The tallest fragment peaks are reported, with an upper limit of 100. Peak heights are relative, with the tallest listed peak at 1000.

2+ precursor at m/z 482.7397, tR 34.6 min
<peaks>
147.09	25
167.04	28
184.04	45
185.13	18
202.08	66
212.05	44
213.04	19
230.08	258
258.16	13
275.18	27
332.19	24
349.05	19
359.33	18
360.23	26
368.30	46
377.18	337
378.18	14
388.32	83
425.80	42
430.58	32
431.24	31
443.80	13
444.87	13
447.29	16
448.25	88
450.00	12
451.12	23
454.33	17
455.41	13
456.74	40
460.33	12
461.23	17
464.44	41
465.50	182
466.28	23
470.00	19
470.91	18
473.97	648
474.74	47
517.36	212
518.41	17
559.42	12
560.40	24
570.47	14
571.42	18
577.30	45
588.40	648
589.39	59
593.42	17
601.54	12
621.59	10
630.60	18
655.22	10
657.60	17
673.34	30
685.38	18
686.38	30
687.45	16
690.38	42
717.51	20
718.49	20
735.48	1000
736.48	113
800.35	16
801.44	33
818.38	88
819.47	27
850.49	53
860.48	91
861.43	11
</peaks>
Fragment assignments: 147.09: y1 | 275.18: y2 | 388.32: y3 | 517.36: y4 | 588.40: y5 | 735.48: y6 | 368.30: y6^2 | 850.49: y7 | 425.80: y7^2 | 230.08: b2 | 377.18: b3 | 448.25: b4 | 577.30: b5 | 690.38: b6 | 818.38: b7 | 717.51: y6-H2O | 212.05: b2-H2O | 360.23: b3-NH3 | 431.24: b4-NH3 | 560.40: b5-NH3 | 673.34: b6-NH3 | 801.44: b7-NH3 | 202.08: a2 | 473.97: parent-H2O^2 | 378.18: b3 M+1 | 518.41: y4 M+1 | 589.39: y5 M+1 | 736.48: y6 M+1 | 819.47: b7 M+1
Ranking:
1. NDFAELQK [0.99]
Elemental formula: C42H65N11O15 | Cleavages seen: 7 of 7 | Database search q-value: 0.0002 | From protein: 30S ribosomal protein S1 (rpsA, Q18AI4) | Taxon: Clostridioides difficile | Neutral mass: 963.465 Da | Order not shown by the fragments: none

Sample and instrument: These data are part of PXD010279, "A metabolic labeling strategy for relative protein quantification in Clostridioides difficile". Organism(s): Clostridioides difficile 630. The sample: strain: 630Δerm; material: cells; extract: cytosolic protein fraction; medium: brain heart infusion (BHI) complex medium; time: late exponential phase; internal standard: 15N-labelled cells grown on 15N-CDCM. Proteins were digested with trypsin. Fragmentation: CID; instrument: LTQ Orbitrap Velos. MS2 resolution: low (0.5 m/z tolerance).